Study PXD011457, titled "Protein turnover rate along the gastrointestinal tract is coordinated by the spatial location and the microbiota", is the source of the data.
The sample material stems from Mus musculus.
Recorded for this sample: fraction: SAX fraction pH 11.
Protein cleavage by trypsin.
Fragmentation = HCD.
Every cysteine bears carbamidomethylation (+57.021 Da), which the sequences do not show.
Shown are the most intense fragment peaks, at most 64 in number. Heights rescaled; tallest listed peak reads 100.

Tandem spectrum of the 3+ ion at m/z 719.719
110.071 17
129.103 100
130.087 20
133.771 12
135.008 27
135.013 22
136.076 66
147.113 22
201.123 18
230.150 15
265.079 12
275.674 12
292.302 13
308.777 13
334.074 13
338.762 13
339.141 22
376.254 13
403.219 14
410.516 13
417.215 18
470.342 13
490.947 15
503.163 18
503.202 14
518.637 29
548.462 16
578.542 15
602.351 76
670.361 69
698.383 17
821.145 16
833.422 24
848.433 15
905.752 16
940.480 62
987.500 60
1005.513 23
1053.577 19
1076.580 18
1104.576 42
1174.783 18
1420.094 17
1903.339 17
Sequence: LARASGNYATVISHNPETKK
ID confidence: high, 90%
Mods: none
Calculated monoisotopic mass: 2156.1338 Da
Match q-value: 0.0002
Precursor neutral mass: 2156.135 Da
Residues the ladder does not order: L1-N7, A9-T10, S13-N15, P16-E17, T18-K19
Fragment matches: 110.071 [imm H] | 129.103 [y1-H2O+] | 130.087 [y1-NH3+] | 136.076 [imm Y] | 147.113 [y1+] | 201.123 [internal-TV] | 230.150 [internal-TK] | 339.141 [internal-SHN] | 376.254 [y3+] | 417.215 [b8++] | 602.351 [y5+] | 670.361 [b7+] | 698.383 [y6-H2O+] | 833.422 [b8+] | 940.480 [y8+] | 987.500 [b10-H2O+] | 1005.513 [b10+] | 1053.577 [y9+] | 1076.580 [a11+] | 1104.576 [b11+]